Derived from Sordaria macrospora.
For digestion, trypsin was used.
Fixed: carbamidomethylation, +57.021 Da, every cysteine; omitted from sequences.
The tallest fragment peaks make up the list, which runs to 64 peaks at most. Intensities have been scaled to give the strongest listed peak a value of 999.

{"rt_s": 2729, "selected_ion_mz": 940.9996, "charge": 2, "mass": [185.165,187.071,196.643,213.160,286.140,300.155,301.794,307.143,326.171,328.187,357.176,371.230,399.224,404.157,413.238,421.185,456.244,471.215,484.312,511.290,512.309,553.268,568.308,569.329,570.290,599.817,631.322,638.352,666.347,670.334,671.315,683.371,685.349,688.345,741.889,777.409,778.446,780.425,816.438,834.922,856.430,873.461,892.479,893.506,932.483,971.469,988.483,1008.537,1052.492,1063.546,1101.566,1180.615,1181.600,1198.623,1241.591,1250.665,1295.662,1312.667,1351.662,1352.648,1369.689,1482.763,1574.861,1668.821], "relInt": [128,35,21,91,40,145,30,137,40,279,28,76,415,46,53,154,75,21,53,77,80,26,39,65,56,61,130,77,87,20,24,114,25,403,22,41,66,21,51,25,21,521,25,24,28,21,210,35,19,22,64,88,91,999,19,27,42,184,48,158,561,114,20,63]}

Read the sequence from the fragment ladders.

The uncharged mass of the precursor at m/z 940.9996 (2+) is 1879.985 Da.

y series, read from the C-terminus, beginning at water plus a proton (19.018):
y2 307.143: +288.125 = a gap that fits C(+57.02) + K (order open)
y3 421.185: +114.042 = N
y5 631.322: +210.137 = a gap that fits L/I + P (order open)
y6 688.345: +57.023 = G
y7 816.438: +128.093 = K
y8 873.461: +57.023 = G
y9 988.483: +115.022 = D
y10 1101.566: +113.083 = L/I
y11 1198.623: +97.057 = P
y12 1312.667: +114.044 = N
y13 1369.689: +57.022 = G
y14 1482.763: +113.074 = L/I
y16 1668.821: +186.058 = a gap that fits A + D, or E + G (order open)
Going from the last y ion to the whole peptide (MH+): 212.17 = a gap that fits L/I + V (order open)

b ions read from the N-terminal end; the starting point is a proton (1.007):
b2 213.160: +212.153 = a gap that fits L/I + V (order open)
b3 328.187: +115.027 = D
b4 399.224: +71.037 = A
b5 512.309: +113.085 = L/I
b6 569.329: +57.020 = G
b7 683.371: +114.042 = N
b8 780.425: +97.054 = P
b9 893.506: +113.081 = L/I
b10 1008.537: +115.031 = D
b ion 1250.665: +242.128 = a gap that fits E + L/I, or K + N (order open)
b ion 1574.861: +324.196 = a gap, left open
Subtract the last b ion from the whole peptide (MH+, less water): 288.12 = a gap that fits C(+57.02) + K (order open)

From these steps alone: <gap 212.153>DALGNPLDGKG<gap 210.137>N<gap 288.125>. L stands for leucine or isoleucine, which have the same mass.

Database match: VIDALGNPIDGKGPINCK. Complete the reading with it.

Gap 212.153 -> VI (212.152)
Gap 210.137 -> PI (210.137)
Gap 288.125 -> C[Carbamidomethyl]K (288.126)
Calculated mass 1879.983 Da; observed 1879.985 Da.

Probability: 99%
Peak assignments: 1198.623: y11, 1369.689: y13, 873.461: y8, 399.224: b4, 688.345: y6, 328.187: b3, 988.483: y9, 1312.667: y12, 1352.648: y13-17, 421.185: y3, 300.155: internal-IDA, 307.143: y2, 631.322: y5, 185.165: a2, 683.371: b7, 1482.763: y14, 1181.600: y11-17, 213.160: b2, 1180.615: y11-18, 666.347: b7-17, 512.309: b5, 511.290: internal-PIDGK, 371.230: a4, 569.329: b6, 1101.566: y10, 1668.821: y16, 599.817: y11^2, 484.312: a5, 413.238: internal-IDAL, 816.438: y7, 404.157: y3-17, 777.409: y15^2, 326.171: internal-PID, 286.140: internal-IDG, 568.308: internal-PIDGKG, 187.071: internal-DA, 1008.537: b10, 357.176: internal-DALG, 932.483: prec-17^2, 1250.665: b13, 834.922: y16^2, 685.349: y13^2, 671.315: y6-17, 893.506: b9, 741.889: y14^2, 971.469: y9-17, 856.430: y8-17, 780.425: b8, 1574.861: b16